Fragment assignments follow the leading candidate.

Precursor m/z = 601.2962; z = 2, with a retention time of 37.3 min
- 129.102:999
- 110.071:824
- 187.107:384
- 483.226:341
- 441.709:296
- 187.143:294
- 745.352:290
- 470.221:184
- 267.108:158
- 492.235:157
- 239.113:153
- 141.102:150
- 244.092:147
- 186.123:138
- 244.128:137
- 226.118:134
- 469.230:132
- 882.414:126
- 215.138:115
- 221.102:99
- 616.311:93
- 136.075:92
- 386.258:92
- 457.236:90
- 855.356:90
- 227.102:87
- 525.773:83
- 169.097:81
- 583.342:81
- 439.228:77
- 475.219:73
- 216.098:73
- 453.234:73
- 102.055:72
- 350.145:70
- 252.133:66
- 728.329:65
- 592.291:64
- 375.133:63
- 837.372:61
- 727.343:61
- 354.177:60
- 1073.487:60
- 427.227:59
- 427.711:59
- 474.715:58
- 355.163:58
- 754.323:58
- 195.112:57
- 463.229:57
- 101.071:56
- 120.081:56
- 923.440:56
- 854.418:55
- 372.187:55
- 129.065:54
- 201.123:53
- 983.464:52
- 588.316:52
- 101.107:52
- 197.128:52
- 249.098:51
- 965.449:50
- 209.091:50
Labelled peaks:
mz,ion
101.071,Q immonium
101.107,a1
102.055,E immonium
110.071,H immonium
187.143,internal-TI-CO
197.128,internal-TI-H2O
201.123,y2-H2O
215.138,internal-TI
216.098,internal-DQ-CO
221.102,internal-HT-H2O
226.118,b2-H2O
227.102,b2-NH3
239.113,internal-HT
244.092,internal-DQ
244.128,b2
249.098,internal-EH-H2O
267.108,internal-EH
354.177,b3-H2O
355.163,b3-NH3
372.187,b3
375.133,internal-DQM
439.228,y4-H2O
441.709,b7++
457.236,y4
483.226,b8-H2O++
492.235,b8++
588.316,a5
592.291,p-H2O++
616.311,b5
727.343,b6-H2O
728.329,b6-NH3
745.352,b6
854.418,a7
882.414,b7
965.449,b8-H2O
983.464,b8
1073.487,y9
Best candidate: KDQMIEHTIS
How sure: confident
Elemental formula: C50H84N14O18S | Theoretical neutral mass: 1200.5809 Da | Mass error: -2.5 ppm | Matched intensity: 58% | From protein: DNA-directed RNA polymerase subunit omega (rpoZ, O35011) | Position in protein: 34-43 | Measured neutral mass: 1200.578 Da | Cleavage: one end was not made by the enzyme | Order not shown by the fragments: M4-I5, I9-S10

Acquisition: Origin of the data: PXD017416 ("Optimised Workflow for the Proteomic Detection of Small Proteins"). Sample source (organism): Bacillus subtilis subsp. subtilis str. 168. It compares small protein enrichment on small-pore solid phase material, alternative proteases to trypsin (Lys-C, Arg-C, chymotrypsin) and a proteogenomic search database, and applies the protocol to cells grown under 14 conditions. Recorded for this sample: strain: 168 trp+; material: cells (intracellular proteins); extract: Lys-C digest; method: Q Exactive, HCD. Proteins were cut into peptides with trypsin. Acquired with HCD fragmentation.